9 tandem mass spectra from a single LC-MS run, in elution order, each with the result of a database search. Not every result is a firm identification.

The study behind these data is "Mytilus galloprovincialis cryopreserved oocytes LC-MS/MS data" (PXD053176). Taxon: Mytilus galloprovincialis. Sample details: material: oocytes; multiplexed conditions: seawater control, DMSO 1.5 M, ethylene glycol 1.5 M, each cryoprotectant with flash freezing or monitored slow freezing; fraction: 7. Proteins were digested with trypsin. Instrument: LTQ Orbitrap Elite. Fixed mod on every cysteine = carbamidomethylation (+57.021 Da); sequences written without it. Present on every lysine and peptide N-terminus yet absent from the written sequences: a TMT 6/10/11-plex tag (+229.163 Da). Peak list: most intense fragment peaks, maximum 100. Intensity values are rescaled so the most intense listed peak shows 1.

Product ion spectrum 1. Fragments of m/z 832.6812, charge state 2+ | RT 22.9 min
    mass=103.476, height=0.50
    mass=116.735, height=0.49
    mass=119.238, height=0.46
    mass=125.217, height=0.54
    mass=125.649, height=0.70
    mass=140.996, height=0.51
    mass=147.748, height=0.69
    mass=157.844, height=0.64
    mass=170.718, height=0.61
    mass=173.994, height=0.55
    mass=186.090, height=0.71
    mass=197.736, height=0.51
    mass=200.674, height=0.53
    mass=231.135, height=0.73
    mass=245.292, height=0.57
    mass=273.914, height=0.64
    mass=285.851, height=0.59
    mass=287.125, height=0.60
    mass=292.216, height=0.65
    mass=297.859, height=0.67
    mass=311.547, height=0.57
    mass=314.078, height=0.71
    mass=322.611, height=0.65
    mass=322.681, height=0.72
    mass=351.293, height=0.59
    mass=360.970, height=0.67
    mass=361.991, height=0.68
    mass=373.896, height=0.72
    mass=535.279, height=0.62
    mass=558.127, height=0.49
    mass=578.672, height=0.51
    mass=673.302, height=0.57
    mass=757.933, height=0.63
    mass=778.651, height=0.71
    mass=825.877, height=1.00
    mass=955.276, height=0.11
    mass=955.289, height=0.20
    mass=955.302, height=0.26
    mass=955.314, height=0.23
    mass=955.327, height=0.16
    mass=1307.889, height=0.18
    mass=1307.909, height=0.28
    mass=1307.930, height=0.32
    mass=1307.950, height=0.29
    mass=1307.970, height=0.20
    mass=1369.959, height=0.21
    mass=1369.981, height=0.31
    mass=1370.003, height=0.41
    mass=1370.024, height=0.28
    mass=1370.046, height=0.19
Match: no reliable match
Precursor neutral mass: 1663.348 Da

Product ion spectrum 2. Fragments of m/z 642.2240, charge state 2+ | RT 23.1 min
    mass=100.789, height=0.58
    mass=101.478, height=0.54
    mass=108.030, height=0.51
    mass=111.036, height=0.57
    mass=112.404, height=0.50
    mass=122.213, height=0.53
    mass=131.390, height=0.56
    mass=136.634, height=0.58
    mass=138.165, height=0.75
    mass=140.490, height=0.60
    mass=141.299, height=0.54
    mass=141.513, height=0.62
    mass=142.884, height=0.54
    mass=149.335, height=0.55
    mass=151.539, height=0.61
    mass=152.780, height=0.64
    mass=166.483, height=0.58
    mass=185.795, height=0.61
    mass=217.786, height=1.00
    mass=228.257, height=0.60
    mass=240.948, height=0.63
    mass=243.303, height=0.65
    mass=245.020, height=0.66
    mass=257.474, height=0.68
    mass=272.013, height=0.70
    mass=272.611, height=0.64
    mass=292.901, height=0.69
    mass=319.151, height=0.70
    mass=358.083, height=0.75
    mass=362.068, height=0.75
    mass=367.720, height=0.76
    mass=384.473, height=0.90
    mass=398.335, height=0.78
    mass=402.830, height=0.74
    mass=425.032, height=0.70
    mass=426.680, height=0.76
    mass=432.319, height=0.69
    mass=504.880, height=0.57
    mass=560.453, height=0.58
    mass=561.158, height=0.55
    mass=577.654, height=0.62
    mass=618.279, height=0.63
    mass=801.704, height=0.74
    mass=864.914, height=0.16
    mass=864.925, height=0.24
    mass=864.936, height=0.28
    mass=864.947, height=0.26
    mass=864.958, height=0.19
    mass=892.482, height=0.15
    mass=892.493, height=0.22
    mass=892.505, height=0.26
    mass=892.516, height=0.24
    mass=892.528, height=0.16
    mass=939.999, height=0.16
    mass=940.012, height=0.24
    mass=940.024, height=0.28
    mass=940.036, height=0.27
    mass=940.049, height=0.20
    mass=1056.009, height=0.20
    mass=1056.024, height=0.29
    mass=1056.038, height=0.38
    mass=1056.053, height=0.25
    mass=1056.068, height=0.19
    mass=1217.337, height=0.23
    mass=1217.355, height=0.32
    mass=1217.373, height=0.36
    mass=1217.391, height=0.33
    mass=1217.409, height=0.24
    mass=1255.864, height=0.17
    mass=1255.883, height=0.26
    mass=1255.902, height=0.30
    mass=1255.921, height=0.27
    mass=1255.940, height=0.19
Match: none found
Precursor neutral mass: 1282.433 Da

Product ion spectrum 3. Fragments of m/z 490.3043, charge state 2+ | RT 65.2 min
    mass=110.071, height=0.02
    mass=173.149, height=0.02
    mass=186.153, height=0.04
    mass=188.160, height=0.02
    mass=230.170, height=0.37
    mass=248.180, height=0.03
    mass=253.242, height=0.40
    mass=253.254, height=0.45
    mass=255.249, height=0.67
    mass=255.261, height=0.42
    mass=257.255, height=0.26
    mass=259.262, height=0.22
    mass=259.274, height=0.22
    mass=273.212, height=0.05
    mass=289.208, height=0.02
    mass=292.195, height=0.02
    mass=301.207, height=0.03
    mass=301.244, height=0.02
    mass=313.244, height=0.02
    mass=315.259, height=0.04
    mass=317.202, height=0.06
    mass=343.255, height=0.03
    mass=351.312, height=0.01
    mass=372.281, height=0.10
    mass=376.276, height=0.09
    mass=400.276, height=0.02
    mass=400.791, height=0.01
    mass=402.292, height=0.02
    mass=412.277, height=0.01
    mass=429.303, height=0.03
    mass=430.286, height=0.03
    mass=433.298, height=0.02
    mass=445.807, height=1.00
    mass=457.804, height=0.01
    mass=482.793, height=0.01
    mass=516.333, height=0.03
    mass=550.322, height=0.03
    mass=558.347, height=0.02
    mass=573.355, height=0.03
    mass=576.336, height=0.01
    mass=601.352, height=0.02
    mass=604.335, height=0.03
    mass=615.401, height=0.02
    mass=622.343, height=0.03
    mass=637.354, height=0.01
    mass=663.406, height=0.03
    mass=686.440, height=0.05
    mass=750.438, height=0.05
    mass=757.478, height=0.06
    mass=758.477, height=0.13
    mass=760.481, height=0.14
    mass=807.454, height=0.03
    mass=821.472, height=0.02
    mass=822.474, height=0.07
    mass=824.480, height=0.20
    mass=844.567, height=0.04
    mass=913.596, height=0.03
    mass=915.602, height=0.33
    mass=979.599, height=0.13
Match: unassigned
Precursor neutral mass: 978.594 Da

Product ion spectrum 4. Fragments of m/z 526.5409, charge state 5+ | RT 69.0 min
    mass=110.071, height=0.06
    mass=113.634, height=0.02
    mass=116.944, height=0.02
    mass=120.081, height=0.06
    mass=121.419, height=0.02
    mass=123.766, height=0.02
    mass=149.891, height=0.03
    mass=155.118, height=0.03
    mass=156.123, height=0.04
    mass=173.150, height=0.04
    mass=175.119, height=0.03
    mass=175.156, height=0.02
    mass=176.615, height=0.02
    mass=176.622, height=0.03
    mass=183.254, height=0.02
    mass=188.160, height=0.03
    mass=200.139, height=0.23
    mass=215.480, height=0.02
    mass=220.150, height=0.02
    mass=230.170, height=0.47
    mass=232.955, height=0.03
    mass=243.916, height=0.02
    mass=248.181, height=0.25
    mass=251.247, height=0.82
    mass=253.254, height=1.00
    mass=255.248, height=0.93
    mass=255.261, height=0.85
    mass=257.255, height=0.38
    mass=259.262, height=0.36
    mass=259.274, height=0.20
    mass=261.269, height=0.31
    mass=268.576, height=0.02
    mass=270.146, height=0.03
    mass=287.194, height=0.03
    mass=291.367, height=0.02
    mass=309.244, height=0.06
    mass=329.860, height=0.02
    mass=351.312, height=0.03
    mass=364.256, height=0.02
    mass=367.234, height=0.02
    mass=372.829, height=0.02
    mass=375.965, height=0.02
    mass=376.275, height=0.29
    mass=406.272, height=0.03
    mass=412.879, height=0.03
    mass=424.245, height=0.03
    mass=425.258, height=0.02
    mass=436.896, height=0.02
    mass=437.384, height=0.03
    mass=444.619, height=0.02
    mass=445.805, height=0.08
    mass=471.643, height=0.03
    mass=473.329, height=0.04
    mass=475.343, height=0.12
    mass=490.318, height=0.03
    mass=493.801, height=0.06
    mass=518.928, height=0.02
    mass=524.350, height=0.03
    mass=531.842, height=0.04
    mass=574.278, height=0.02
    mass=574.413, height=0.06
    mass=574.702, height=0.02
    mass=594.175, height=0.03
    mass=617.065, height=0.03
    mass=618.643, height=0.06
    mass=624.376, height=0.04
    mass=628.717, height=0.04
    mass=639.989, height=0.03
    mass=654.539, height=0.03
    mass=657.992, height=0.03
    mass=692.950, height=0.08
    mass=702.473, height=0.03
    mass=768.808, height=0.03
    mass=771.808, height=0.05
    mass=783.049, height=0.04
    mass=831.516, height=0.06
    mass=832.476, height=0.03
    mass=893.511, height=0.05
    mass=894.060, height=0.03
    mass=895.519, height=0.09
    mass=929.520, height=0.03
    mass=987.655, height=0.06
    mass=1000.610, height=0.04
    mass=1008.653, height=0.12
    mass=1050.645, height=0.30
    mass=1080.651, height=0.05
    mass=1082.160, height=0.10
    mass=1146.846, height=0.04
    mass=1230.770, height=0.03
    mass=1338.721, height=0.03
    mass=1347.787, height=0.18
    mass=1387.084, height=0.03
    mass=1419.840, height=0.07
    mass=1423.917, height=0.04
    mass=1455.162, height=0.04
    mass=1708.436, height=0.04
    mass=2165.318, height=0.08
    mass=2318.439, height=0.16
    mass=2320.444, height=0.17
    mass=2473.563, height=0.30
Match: GKENKPVKEQVVK
Reliability: 90%
Other possibilities: none close
PTMs: only the fixed ones; Share of listed intensity explained: 11%; Protein: Signal recognition particle receptor subunit alpha (MGAL_10B015751, A0A8B6DKL4); Position in protein: 163-175; Protein's organism: Mytilus galloprovincialis; Precursor neutral mass: 2627.668 Da
What each peak is: whole tag at 230.170, b1 at 287.194, y1 at 376.275, y2 at 475.343, y3 at 574.413, y8++ at 692.950, y4 at 702.473, y5 at 831.516

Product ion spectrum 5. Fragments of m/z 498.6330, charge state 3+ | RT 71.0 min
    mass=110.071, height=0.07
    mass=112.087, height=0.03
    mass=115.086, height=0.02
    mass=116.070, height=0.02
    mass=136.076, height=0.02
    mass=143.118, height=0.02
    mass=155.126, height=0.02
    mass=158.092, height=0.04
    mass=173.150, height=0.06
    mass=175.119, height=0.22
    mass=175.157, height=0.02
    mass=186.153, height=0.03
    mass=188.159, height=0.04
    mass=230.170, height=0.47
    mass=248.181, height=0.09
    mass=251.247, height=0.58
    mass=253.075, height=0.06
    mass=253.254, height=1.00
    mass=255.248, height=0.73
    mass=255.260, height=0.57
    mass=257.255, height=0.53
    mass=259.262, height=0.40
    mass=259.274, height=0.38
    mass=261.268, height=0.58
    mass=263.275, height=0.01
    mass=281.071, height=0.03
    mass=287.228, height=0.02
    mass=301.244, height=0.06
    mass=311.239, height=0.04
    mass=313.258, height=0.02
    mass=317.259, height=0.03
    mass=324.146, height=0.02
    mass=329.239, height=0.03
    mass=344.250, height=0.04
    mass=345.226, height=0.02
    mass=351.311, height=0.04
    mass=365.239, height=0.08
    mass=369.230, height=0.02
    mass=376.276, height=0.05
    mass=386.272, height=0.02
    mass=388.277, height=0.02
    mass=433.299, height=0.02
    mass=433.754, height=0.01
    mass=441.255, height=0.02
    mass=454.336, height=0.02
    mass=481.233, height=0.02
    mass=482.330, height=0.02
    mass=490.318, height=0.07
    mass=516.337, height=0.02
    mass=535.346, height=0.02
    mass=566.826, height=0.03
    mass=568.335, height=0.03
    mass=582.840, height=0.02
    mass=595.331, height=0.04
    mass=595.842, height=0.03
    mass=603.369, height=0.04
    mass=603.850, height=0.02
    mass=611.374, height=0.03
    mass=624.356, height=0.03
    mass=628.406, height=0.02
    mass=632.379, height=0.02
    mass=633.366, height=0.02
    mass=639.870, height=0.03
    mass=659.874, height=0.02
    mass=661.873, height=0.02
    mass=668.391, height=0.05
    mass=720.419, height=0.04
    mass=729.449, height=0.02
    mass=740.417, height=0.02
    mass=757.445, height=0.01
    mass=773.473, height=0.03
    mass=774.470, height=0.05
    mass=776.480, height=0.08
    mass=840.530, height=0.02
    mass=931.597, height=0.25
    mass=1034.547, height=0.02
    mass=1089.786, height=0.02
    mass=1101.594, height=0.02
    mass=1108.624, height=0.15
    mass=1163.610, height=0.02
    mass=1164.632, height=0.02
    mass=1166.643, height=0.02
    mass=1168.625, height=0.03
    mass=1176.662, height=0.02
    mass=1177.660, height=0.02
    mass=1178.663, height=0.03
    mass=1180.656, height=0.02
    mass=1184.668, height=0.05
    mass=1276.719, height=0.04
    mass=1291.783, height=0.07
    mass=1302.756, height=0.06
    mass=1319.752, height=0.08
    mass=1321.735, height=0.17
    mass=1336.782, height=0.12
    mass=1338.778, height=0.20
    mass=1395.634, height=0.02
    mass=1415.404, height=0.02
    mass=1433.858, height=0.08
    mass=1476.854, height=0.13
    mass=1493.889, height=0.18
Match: unidentified
Precursor neutral mass: 1492.877 Da

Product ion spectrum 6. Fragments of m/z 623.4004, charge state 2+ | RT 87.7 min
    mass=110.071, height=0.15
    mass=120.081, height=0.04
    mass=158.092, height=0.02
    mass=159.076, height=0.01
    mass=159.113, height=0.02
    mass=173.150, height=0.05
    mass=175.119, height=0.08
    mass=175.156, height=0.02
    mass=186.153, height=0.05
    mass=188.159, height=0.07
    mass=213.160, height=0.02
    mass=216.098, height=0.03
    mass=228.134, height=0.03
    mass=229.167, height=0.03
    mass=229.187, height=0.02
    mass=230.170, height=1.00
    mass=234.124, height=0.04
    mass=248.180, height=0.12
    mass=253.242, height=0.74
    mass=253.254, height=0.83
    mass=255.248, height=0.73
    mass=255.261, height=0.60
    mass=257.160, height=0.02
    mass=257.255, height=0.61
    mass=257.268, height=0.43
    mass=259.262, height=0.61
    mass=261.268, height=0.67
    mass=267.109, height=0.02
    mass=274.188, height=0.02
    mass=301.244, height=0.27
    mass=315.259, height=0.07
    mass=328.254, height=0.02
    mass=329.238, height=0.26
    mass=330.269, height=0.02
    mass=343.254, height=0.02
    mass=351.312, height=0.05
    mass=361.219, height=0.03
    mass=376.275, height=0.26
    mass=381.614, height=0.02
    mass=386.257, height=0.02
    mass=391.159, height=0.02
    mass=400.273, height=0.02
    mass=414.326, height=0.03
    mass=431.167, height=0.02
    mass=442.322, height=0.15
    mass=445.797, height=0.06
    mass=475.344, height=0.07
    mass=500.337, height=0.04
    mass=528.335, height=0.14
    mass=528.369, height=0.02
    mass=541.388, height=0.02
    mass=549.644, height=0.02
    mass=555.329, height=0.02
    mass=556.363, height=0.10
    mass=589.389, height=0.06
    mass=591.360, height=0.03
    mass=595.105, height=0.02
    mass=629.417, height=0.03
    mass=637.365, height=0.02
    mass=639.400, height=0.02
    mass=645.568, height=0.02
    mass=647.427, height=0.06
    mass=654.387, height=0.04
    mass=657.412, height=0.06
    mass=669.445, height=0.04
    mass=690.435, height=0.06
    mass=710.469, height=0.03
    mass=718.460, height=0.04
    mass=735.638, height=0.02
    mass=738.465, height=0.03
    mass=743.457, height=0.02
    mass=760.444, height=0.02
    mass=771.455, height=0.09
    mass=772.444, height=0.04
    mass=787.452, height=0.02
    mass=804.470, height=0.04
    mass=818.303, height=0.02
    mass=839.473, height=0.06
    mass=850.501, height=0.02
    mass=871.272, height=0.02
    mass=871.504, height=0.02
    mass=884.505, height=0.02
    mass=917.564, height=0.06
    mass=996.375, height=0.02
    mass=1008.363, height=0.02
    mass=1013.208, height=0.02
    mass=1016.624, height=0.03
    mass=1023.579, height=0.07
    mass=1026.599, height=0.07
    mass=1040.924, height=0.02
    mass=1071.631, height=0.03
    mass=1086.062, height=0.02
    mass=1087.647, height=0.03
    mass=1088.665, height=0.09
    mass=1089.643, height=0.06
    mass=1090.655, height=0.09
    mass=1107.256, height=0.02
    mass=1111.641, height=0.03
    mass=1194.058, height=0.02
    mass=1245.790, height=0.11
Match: VLNTNVK
Reliability: 80%
Other possibilities: none close
Precursor neutral mass: 1244.786 Da
What each peak is: whole tag at 230.170, a1 at 301.244, b1 at 329.238, y1 at 376.275, a2 at 414.326, b2 at 442.322, y2 at 475.344, a3 at 528.369, b3 at 556.363, y3 at 589.389, a4 at 629.417, b4-H2O at 639.400, b4 at 657.412, y4 at 690.435, a5 at 743.457, b5 at 771.455, y5-NH3 at 787.452, y5 at 804.470, y6 at 917.564, p at 1245.790

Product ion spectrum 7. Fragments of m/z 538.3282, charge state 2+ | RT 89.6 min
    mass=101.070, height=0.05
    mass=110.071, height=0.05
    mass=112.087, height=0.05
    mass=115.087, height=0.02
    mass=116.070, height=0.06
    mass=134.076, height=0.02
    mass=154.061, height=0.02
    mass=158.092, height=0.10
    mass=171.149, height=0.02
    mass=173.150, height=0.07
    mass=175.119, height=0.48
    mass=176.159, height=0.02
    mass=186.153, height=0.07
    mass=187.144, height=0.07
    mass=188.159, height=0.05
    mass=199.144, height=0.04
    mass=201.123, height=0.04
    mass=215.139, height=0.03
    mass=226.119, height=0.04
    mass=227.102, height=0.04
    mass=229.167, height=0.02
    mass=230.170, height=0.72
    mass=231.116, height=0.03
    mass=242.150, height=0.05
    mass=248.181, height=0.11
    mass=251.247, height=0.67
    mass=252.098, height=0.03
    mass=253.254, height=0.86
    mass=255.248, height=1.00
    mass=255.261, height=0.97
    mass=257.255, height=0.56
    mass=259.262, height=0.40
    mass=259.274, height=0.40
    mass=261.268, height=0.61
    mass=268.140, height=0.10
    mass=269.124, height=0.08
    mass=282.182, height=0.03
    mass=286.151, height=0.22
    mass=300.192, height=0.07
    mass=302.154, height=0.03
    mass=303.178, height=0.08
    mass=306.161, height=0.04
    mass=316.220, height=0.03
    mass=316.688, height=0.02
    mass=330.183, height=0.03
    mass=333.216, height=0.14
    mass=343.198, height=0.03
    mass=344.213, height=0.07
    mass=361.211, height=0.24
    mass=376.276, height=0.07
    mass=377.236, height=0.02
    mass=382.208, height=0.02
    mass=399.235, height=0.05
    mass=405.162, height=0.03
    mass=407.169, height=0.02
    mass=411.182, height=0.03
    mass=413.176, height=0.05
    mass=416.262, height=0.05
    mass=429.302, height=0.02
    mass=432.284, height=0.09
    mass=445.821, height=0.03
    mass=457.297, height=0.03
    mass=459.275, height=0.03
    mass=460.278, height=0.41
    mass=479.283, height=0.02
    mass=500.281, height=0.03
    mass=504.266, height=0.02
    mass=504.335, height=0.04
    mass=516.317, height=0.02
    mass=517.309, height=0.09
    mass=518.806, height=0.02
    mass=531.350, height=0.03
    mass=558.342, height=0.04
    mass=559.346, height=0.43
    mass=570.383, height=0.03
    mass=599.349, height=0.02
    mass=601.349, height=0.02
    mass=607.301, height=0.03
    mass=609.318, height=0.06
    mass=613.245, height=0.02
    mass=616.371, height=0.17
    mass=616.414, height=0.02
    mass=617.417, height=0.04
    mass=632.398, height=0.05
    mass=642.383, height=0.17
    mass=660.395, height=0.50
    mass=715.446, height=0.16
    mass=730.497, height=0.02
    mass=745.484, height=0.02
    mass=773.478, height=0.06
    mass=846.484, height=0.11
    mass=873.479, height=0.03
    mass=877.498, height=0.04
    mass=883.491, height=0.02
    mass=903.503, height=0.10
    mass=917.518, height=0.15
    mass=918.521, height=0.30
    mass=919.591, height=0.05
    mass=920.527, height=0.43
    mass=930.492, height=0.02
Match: MVVTIQR
Reliability: 90%
Other possibilities: none close
PTMs: only the fixed ones; Share of listed intensity explained: 34%; Protein: GOST seven transmembrane domain-containing protein (MGAL_10B013431, A0A8B6EZM2); Position in protein: 1-7; Protein's organism: Mytilus galloprovincialis; Precursor neutral mass: 1074.642 Da
What each peak is: imm. Q at 101.070, imm. R-NH3 at 112.087, y1-NH3 at 158.092, y1 at 175.119, whole tag at 230.170, int. VVT-H2O at 282.182, y2-NH3 at 286.151, int. VVT at 300.192, y2 at 303.178, a1 at 333.216, int. TIQ at 343.198, b1 at 361.211, y3-NH3 at 399.235, y3 at 416.262, a2 at 432.284, b2 at 460.278, y4-NH3 at 500.281, y4 at 517.309, a3 at 531.350, b3 at 559.346, y5-NH3 at 599.349, y5 at 616.371, a4 at 632.398, b4-H2O at 642.383, b4 at 660.395, y6 at 715.446, a5 at 745.484, b5 at 773.478

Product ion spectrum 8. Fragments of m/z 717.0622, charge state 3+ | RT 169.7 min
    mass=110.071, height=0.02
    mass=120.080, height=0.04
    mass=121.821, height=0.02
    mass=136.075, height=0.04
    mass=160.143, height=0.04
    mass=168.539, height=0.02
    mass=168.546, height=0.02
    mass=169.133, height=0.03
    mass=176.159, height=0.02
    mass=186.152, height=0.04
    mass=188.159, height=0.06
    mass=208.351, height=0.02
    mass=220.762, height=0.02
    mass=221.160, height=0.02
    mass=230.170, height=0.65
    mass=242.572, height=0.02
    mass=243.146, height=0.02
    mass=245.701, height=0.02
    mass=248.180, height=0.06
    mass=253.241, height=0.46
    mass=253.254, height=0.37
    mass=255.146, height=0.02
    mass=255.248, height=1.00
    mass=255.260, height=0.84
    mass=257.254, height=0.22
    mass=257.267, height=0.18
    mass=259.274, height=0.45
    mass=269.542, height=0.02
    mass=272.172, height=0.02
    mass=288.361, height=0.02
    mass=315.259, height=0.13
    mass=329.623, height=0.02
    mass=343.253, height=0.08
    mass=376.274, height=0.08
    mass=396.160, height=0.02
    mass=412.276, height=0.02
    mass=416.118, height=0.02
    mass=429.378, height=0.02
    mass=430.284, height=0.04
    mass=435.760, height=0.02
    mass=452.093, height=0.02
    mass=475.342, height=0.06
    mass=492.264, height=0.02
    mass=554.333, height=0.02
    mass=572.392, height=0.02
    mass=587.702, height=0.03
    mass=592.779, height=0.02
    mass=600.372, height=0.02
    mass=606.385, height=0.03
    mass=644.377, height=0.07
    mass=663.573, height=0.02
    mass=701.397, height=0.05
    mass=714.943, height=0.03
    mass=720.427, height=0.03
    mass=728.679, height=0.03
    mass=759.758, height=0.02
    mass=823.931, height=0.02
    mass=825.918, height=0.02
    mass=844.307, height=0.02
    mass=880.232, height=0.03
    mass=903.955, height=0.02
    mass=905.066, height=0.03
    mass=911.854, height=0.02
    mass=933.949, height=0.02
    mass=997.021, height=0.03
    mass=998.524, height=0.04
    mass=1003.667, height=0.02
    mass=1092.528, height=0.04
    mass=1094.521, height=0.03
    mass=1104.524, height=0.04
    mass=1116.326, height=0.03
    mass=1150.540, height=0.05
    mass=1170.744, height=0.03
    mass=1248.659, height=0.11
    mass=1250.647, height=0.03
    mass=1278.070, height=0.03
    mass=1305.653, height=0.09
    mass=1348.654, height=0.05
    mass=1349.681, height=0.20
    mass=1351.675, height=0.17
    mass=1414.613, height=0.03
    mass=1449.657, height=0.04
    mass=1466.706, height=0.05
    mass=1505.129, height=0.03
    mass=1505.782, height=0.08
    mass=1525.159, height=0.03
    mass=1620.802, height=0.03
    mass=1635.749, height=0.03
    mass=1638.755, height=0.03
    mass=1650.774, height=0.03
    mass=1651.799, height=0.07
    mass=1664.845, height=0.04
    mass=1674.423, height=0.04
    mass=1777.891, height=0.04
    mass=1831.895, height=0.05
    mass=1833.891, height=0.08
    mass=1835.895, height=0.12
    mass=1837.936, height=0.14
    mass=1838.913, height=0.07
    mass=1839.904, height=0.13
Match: no peptide assigned
Precursor neutral mass: 2148.165 Da

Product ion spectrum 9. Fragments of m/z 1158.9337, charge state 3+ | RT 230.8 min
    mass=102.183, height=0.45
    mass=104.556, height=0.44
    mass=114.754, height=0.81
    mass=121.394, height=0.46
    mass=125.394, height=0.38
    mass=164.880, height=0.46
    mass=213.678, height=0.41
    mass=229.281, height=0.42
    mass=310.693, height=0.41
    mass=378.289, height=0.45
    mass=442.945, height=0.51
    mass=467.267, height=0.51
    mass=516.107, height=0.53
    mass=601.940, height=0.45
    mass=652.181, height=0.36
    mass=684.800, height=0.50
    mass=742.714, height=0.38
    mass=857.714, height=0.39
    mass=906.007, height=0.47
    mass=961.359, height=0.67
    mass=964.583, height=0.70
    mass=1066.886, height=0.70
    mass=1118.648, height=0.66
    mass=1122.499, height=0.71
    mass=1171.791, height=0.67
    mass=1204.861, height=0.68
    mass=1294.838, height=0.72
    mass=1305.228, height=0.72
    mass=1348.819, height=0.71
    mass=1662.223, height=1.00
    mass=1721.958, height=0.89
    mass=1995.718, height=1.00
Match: YDGVVVAVQAGFHGEYGLWYTPGTNSTK
Reliability: 60%
Other possibilities: none close
Precursor neutral mass: 3473.779 Da
What each peak is: y7++ at 467.267